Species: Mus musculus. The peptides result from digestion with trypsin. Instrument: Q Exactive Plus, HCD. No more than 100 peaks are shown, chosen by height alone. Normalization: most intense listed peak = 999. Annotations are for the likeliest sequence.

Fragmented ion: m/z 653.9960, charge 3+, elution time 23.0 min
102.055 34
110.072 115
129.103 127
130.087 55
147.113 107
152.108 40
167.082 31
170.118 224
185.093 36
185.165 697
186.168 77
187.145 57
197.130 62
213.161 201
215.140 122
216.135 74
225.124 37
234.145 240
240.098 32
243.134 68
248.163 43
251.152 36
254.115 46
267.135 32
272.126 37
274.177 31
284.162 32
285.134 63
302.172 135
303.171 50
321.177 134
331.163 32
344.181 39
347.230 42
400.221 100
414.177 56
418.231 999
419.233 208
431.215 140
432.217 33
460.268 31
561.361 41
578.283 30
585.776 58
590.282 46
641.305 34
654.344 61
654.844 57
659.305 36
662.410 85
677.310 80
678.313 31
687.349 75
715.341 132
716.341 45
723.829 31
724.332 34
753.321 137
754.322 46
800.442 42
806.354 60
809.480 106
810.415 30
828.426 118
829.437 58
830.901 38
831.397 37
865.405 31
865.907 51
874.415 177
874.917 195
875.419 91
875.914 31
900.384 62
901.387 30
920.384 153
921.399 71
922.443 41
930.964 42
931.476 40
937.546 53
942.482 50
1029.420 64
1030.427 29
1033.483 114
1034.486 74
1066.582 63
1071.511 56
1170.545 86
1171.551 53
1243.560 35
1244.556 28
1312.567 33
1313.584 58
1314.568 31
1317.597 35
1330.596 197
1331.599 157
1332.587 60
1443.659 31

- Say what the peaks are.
  418.231  y4+
185.165  a2+
234.145  y2+
419.233  y4+ isotope
213.161  b2+
874.917  y15++ isotope
874.415  y15++
920.384  y9+
431.215  int. SK[hydroxyisobutyryl]E
302.172  int. SK[hydroxyisobutyryl]
321.177  y3+
129.103  y1-H2O+
110.072  H immonium
1033.483  y10+
147.113  y1+
400.221  y4-H2O+
875.419  y15++ 2nd isotope
1170.545  y11+
677.310  y7+
186.168  a2+ isotope
1034.486  y10+ isotope
216.135  y2-H2O+
285.134  int. FH
806.354  y8+
585.776  y11++
414.177  int. EFH
130.087  y1-NH3+
1171.551  y11+ isotope
865.907  y15-NH3++
303.171  y3-H2O+
254.115  int. PSS-H2O
590.282  y6+
930.964  y16++
922.443  y16-NH3++
344.181  int. K[hydroxyisobutyryl]E
830.901  y14++
831.397  y14++ isotope
272.126  int. PSS
251.152  int. HL
185.093  int. PS
659.305  y12++
1317.597  y12+
724.332  y13++ isotope
102.055  E immonium
432.217  int. SK[hydroxyisobutyryl]E isotope
267.135  y5++
284.162  int. SK[hydroxyisobutyryl]-H2O
875.914  y15++ 3rd isotope
865.405  y15-H2O++
274.177  int. SK[hydroxyisobutyryl]-CO
678.313  y7+ isotope
723.829  y13++
167.082  int. PS-H2O
578.283  int. SK[hydroxyisobutyryl]EF

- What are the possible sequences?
  VLSK[hydroxyisobutyryl]EFHLNESGDPSSK - 90%

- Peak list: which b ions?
  b2.

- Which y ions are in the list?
  y1, y2, y3, y4, y5, y6, y7, y8, y9, y10, y11, y12, y13, y14, y15 and y16.

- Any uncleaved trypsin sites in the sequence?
  No missed cleavages.

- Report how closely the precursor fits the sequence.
  Error in ppm: +3.9 (calculated m/z 653.9935).